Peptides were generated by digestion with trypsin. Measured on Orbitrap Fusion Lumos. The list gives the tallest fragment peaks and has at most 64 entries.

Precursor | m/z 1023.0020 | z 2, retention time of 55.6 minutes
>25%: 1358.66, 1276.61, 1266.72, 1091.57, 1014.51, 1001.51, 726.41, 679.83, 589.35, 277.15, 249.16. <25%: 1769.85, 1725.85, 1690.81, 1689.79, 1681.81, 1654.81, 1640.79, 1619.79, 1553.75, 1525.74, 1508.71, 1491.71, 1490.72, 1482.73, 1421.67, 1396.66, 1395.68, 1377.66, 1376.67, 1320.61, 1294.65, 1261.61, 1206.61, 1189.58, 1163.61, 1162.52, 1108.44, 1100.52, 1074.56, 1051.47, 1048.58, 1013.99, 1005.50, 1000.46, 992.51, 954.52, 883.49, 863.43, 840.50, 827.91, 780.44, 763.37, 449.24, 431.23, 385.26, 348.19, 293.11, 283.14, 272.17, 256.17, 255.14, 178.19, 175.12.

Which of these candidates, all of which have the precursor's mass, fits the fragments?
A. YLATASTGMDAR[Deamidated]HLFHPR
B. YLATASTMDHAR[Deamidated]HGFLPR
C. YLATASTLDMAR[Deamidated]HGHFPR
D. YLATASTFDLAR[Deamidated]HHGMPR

Option B.

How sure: fairly high, 90%
Assigned peaks:
175.12: y1+
249.16: a2+
255.14: y2-NH3+
272.17: y2+
277.15: b2+
348.19: b3+
385.26: y3+
431.23: b4-H2O+
449.24: b4+
589.35: y5+
726.41: y6+
763.37: y13++
883.49: y7+
954.52: y8+
1013.99: parent-H2O++
1074.56: y9-NH3+
1091.57: y9+
1162.52: b11+
1189.58: y10-NH3+
1206.61: y10+
1320.61: y11-NH3+
1421.67: y12-NH3+
1508.71: y13-NH3+
1525.74: y13+